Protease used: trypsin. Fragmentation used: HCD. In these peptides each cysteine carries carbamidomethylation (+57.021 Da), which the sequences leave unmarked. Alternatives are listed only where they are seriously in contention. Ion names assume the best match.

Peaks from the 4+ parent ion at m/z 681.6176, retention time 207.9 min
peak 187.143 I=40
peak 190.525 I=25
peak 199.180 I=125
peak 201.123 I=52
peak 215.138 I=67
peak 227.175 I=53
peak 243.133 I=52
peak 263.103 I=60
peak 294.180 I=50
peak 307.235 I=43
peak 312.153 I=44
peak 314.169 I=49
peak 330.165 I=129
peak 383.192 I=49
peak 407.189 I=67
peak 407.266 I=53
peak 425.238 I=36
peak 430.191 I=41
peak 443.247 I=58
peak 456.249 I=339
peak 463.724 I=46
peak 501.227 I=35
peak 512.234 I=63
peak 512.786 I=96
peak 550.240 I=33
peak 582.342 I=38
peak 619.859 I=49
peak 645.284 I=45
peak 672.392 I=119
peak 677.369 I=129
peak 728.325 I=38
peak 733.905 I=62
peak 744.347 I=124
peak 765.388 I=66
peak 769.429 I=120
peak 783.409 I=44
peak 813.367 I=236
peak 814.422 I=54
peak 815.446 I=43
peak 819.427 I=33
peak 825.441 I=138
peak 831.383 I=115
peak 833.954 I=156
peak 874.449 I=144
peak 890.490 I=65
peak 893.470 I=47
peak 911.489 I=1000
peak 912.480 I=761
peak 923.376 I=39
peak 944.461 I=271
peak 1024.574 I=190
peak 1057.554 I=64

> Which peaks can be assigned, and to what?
[(187.14, "int(TI-CO)"), (199.18, "int(LL-CO)"), (201.12, "int(SL)"), (215.14, "int(TI)"), (227.18, "int(LL)"), (243.13, "int(LE)"), (312.15, "int(LDT-H2O)"), (314.17, "int(LEA)"), (330.17, "int(LDT)"), (407.19, "b9-H2O++"), (430.19, "b4"), (443.25, "int(SLLE)"), (456.25, "y8++"), (463.72, "b10-H2O++"), (501.23, "b5"), (512.79, "y9++"), (619.86, "y11++"), (645.28, "b7"), (677.37, "y12++"), (733.91, "y13++"), (744.35, "b8"), (769.43, "y14++"), (813.37, "b9-H2O"), (825.44, "y15-NH3++"), (831.38, "b9"), (833.95, "y15++"), (890.49, "y16++"), (893.47, "y8-H2O"), (911.49, "y8"), (944.46, "b10"), (1024.57, "y9"), (1057.55, "b11")]

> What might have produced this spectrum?
KEGN[Deamidated]ASGVSLLEALDTILPPTRPTDK
P(correct): 99%
Close rivals: none found